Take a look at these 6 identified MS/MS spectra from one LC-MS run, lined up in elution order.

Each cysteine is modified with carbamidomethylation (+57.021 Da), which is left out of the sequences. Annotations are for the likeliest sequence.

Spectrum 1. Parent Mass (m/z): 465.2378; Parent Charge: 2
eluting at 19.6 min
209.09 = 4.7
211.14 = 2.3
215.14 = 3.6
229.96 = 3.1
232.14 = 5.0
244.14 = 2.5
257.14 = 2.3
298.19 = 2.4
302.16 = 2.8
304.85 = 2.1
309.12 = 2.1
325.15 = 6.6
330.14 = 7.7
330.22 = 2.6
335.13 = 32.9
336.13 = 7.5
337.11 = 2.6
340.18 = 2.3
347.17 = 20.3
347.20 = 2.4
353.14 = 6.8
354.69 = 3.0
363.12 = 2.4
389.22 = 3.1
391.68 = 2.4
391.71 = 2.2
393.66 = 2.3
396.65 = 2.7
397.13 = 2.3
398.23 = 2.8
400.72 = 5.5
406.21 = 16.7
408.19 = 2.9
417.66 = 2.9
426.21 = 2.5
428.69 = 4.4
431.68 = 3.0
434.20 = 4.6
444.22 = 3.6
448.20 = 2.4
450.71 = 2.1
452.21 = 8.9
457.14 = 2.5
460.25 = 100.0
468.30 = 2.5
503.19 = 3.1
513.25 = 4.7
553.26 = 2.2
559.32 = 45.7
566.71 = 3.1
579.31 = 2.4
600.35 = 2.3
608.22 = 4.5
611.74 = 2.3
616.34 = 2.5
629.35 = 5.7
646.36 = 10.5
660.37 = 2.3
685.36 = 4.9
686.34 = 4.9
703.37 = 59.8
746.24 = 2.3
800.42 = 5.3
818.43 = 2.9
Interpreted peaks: y2 232.14; y3 347.17; y4 460.25; y5 559.32; y6 646.36; y7 703.37; y8 800.42; y8++ 400.72; y3-NH3 330.14; y7-H2O 685.36; y7-NH3 686.34; y8-H2O++ 391.71; b2-H2O 209.09; b4-H2O 353.14; b5-H2O 452.21
Assignment: EPGSVIDGR, 99%
Error: -0.4 ppm | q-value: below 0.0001 | Taxon: Caulobacter vibrioides

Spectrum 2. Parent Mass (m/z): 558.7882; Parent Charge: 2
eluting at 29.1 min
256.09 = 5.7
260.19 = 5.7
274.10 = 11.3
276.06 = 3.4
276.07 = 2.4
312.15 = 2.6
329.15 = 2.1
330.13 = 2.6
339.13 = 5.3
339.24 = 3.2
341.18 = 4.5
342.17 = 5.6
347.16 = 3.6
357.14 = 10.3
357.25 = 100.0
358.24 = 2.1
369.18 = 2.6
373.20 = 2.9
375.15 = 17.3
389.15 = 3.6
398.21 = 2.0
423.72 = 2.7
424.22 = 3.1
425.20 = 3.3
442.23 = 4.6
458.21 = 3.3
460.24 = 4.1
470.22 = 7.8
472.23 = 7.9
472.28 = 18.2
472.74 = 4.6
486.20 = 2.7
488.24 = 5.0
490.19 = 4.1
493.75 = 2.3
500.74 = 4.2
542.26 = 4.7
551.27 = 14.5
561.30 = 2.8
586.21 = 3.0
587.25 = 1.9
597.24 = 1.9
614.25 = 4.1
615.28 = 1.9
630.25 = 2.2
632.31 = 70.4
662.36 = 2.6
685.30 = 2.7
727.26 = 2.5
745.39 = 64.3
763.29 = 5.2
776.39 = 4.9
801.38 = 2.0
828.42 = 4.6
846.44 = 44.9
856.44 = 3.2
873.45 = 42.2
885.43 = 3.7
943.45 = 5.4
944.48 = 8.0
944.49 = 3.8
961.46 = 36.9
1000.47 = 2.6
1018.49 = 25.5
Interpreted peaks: y2 260.19; y4 561.30; y5 662.36; y6 776.39; y7 873.45; y8 944.48; y8++ 472.74; b4 341.18
Assignment: ATAPNTWDLK, 90%
Error: +0.6 ppm | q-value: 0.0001 | Taxon: Caulobacter vibrioides

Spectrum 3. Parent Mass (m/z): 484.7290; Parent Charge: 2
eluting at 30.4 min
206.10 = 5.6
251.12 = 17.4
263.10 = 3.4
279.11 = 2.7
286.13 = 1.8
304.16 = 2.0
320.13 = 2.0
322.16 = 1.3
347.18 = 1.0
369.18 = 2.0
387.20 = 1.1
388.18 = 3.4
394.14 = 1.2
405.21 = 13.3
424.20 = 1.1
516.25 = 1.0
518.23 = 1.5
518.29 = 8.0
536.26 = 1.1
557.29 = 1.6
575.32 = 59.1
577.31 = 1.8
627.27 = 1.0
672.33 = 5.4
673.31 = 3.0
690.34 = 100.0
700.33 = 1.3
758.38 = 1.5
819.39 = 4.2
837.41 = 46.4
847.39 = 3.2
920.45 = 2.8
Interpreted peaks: y2 304.16; y3 405.21; y4 518.29; y5 575.32; y6 690.34; y7 837.41; b2 279.11; b3 394.14; y3-H2O 387.20; y3-NH3 388.18; y6-H2O 672.33; y6-NH3 673.31; y7-H2O 819.39; a2 251.12; int. FD 263.10; int. FDG 320.13
Assignment: MFDGLTER, 99%
Error: +0.1 ppm | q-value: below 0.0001 | Taxon: Caulobacter vibrioides

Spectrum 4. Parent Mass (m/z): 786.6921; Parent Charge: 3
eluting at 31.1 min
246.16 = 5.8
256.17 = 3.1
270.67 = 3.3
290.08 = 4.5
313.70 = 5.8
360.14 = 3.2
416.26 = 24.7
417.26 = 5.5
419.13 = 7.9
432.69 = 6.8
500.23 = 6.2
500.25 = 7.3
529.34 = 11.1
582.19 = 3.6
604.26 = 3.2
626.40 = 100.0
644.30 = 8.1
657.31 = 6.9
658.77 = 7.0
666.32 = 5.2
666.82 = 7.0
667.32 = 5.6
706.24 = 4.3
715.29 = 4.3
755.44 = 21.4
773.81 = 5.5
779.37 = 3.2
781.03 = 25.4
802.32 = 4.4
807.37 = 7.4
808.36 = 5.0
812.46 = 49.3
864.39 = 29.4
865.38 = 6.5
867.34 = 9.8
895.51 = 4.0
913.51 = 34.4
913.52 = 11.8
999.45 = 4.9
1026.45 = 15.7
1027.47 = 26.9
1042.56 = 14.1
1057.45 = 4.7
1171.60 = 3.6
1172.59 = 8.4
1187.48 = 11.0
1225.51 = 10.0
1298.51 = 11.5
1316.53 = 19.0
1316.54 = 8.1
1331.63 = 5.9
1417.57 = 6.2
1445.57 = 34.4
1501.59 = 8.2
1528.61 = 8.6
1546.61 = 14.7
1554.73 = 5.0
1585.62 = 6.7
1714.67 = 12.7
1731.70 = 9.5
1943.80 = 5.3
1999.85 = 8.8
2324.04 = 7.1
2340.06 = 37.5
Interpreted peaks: y2 246.16; y4 416.26; y5 529.34; y6 626.40; y6++ 313.70; y7 755.44; y8 812.46; y9 913.51; y10 1042.56; y11 1171.60; y12 1331.63; y12++ 666.32; b2 256.17; b4 500.25; b6 644.30; b7 807.37; b8 864.39; b8++ 432.69; b9 1027.47; b10 1187.48; b11 1316.53; b11++ 658.77; b12 1445.57; b13 1546.61; b13++ 773.81; b14++ 802.32; b18 1999.85; y9-H2O 895.51; y12-H2O++ 657.31; b11-H2O 1298.51; b13-H2O 1528.61; b14-H2O 1585.62; b15-H2O 1714.67; a7 779.37; a12 1417.57; p-NH3+++ 781.03; int. CE 290.08; int. CEE 419.13; int. YCEE 582.19; y12++ 13C 666.82
Assignment: RVEDGSYGYCEETGEPIGLAR, 99%
Error: -2.1 ppm | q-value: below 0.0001 | Taxon: Caulobacter vibrioides

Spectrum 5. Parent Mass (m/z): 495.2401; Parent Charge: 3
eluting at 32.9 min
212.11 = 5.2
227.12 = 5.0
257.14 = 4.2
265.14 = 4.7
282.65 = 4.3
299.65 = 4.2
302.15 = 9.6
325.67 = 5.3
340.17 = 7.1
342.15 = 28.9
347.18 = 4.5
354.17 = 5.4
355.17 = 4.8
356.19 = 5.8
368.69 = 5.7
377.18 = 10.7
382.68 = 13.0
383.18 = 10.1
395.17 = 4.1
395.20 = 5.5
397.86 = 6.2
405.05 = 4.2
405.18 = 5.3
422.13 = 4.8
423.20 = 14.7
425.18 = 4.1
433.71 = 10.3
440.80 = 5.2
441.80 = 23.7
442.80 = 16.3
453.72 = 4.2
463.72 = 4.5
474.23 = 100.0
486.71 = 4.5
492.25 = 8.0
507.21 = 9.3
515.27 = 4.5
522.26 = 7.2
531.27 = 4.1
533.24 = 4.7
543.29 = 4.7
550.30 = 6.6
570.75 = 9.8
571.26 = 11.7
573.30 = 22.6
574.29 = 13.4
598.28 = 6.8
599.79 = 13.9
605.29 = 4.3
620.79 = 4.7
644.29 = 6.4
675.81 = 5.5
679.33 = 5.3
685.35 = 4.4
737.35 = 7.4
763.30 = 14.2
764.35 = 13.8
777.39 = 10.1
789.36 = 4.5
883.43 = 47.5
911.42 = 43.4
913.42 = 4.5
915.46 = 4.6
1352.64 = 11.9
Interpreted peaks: y3 377.18; y4 474.23; y5 573.30; y7 777.39; y9++ 531.27; y10++ 599.79; b4 423.20; b6++ 354.17; b7 764.35; b7++ 382.68; b8 911.42; y9-H2O++ 522.26; b4-H2O 405.18; a4 395.20; a8 883.43
Assignment: DGIHFHGFVPSDR, 99%
Error: -1.3 ppm | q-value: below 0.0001 | Taxon: Caulobacter vibrioides

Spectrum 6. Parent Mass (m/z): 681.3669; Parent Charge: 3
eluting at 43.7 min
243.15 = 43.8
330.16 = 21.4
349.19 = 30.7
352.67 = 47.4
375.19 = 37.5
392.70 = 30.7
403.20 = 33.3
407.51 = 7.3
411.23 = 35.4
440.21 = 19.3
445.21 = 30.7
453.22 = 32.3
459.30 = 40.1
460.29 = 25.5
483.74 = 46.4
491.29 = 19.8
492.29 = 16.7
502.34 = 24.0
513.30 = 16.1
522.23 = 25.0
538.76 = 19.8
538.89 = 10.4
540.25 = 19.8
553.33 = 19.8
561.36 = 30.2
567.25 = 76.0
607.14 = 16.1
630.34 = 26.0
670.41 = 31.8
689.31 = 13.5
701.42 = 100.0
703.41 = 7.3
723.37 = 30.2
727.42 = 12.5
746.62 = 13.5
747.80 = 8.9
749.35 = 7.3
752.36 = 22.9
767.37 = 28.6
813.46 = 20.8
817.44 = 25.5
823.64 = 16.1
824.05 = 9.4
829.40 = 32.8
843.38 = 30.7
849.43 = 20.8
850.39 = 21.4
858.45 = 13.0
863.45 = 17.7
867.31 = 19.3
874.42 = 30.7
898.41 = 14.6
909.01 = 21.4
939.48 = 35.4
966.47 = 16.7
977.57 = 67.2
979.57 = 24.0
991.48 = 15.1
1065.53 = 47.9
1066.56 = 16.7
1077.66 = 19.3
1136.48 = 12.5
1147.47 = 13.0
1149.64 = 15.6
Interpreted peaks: y4 459.30; y6 701.42; y8 977.57; b4 453.22; b5 567.25; b7 767.37; b9 966.47; b9++ 483.74; b10 1065.53; b7-H2O 749.35; b7-H2O++ 375.19; b17-H2O++ 939.48
Assignment: SHDLNLSQAVYLEIIQAK, 90%
Error: -2.7 ppm | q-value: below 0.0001 | Taxon: Caulobacter vibrioides

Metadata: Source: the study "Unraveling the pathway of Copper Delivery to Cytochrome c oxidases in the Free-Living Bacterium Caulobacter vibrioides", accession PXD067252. Sample origin: Caulobacter vibrioides NA1000. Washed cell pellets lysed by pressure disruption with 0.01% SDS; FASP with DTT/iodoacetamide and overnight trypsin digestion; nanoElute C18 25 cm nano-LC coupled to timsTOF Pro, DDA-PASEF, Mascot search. Conditions of this sample: strain: NA1000; material: whole cells. The digest was prepared with trypsin. Instrument | timsTOF Pro.